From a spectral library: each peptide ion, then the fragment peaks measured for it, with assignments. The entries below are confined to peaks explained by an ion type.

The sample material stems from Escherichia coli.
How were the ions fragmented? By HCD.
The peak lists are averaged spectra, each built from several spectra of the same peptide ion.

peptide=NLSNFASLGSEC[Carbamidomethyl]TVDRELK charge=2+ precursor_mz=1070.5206
120.081,335 "immonium F"
129.102,513 "y1-18"
130.086,101 "y1-17"
147.113,140 "y1"
200.139,1000 "a2"
202.082,327 "SN internal"
211.107,200 "b2-17"
228.134,875 "b2"
234.123,100 "NF-28 internal"
260.196,116 "y2"
262.118,179 "NF internal"
297.155,304 "b3-18"
315.165,205 "b3"
333.155,106 "NFA internal"
349.150,275 "SNF internal"
411.198,185 "b4-18"
412.180,96 "b4-17"
429.208,128 "b4"
545.339,625 "y4"
559.250,154 "b5-17"
576.276,332 "b5"
630.287,130 "b6-17"
647.313,129 "b6"
660.366,180 "y5"
759.435,91 "y6"
860.483,108 "y7"
913.441,102 "y16^2+"
956.955,196 "y17^2+"
1020.512,224 "y8"
1062.009,237 "p-17^2+"
1149.553,136 "y9"
1236.585,226 "y10"
1275.595,97 "y11-18"
1276.594,115 "y11-18 iso1"
1293.608,945 "y11"
1406.690,300 "y12"
1493.722,569 "y13"
1564.760,400 "y14"
1711.819,108 "y15"
How sure: 99%

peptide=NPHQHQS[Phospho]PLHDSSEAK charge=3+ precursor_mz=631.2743
130.086,282 "y1-17"
147.113,482 "y1"
195.076,210 "b2-17"
218.150,1000 "y2"
331.151,620 "b3-18"
349.161,149 "b3"
387.175,356 "y7^2+"
406.182,168 "b7-98^2+"
492.244,218 "y9^2+"
521.257,174 "y5"
598.616,408 "p-98^3+"
618.273,164 "y6-18"
636.285,261 "y6"
659.312,142 "y12-98^2+"
723.340,143 "y13-98^2+"
723.838,155 "y13-98^2+ iso1"
773.342,438 "y7"
788.846,166 "b14-98^2+"
791.870,171 "y14-98^2+"
983.479,302 "y9"
How sure: 99%